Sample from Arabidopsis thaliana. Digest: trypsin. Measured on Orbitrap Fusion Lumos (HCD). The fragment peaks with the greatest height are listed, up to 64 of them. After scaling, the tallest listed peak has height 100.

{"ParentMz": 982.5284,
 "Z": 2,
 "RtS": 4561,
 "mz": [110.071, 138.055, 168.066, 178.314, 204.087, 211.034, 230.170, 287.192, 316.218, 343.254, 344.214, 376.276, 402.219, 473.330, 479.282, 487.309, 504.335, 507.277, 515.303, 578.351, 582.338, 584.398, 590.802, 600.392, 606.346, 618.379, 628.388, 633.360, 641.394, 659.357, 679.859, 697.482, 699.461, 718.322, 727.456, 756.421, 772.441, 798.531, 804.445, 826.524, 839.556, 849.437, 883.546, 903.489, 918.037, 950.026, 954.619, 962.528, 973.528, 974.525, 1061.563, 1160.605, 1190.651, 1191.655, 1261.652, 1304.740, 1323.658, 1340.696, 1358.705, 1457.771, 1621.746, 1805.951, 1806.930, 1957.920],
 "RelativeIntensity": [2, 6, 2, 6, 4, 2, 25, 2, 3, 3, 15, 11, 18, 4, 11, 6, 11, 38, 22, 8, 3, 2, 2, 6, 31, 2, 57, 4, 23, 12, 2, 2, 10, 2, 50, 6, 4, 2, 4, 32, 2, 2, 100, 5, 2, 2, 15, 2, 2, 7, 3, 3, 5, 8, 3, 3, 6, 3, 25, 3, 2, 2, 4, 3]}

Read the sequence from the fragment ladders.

Given a precursor m/z of 982.5284 and a charge of 2+, the neutral mass equals 1963.042 Da.

y series, C-terminal residue first, counted from water plus a proton (19.018):
y1 376.276: +357.258 = K(+229.16)
y2 504.335: +128.059 = Q
y3 641.394: +137.059 = H
y4 756.421: +115.027 = D
y5 903.489: +147.068 = F
y6 974.525: +71.036 = A
y7 1160.605: +186.080 = W
y8 1261.652: +101.047 = T
y9 1358.705: +97.053 = P
y10 1457.771: +99.066 = V
Last y -> MH+ (whole peptide): 506.28 = possibly N + Y, after taking off the terminal +229.16 (order not shown)

From a start of one proton (1.007), the b ions read from the N-terminal end:
b1 344.214: +343.207 = N with the terminal +229.16
b2 507.277: +163.063 = Y
b3 606.346: +99.069 = V
b5 804.445: +198.099 = possibly P + T (order not shown)
b7 1061.563: +257.118 = possibly A + W, or E + Q (order not shown)
b9 1323.658: +262.095 = possibly D + F, or M + M (order not shown)
Beyond the last b ion, up to the whole peptide (MH+, less water): 622.38 = unidentified residues

The peptide in the match is [+229.1629]-NYVPTWAFDHQK[+229.1629], at 1963.036 Da by calculation.

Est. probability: 0.99
Peak annotations:
376.276,y1
504.335,y2
641.394,y3
756.421,y4
903.489,y5
974.525,y6
1160.605,y7
1261.652,y8
1358.705,y9
679.859,y9++
1457.771,y10
344.214,b1
507.277,b2
606.346,b3
804.445,b5
1061.563,b7
1323.658,b9
487.309,y2-NH3
1340.696,y9-H2O
316.218,a1
479.282,a2
578.351,a3
973.528,precursor-H2O++
718.322,internal-PTWAFD
110.071,Imm-H
230.170,whole tag
Another precursor seems to contribute: [+229.1629]-NSLDIPVVSPEPNVPR, 2+, precursor 981.55. Ions: y5 582.338, b4 659.357, b5 772.441, y11 1190.651